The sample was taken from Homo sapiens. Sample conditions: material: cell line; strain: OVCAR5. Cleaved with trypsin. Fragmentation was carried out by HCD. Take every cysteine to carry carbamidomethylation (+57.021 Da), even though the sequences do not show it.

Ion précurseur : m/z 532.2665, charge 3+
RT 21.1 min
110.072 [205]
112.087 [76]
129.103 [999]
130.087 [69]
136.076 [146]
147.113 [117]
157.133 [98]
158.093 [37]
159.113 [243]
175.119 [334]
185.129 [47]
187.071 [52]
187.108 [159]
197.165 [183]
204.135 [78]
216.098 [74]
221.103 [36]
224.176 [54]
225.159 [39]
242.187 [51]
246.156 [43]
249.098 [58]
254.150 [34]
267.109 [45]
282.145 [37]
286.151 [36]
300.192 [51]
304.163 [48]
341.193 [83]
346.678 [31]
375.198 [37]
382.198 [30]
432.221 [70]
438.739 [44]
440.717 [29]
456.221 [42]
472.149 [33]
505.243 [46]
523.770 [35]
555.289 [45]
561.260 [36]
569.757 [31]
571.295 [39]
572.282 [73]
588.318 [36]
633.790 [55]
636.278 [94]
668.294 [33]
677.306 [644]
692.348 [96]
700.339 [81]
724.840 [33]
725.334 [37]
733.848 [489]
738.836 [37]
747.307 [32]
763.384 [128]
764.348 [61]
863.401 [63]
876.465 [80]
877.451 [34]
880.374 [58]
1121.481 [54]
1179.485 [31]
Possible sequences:
1. KLSQEEYERQER, confident, 99%
Elemental formula: C66H107N21O25 | Explained intensity: 40% | Backbone bonds with an ion: 10 of 11 | From protein: Transport and Golgi organization protein 1 homolog (MIA3, Q5JRA6) | Location: 1537-1548 | Order taken from the database: Y7-E8
Annotated peaks:
175.119  y1
304.163  y2
432.221  y3
588.318  y4
440.717  y6^2
505.243  y7^2
569.757  y8^2
633.790  y9^2
677.306  y10^2
733.848  y11^2
242.187  b2
158.093  y1-17
286.151  y2-18
571.295  y4-17
700.339  y5-17
863.401  y6-17
1121.481  y8-17
668.294  y10-18^2
724.840  y11-18^2
725.334  y11-17^2
224.176  b2-18
225.159  b2-17
112.087  imm(R-17)
136.076  imm(Y)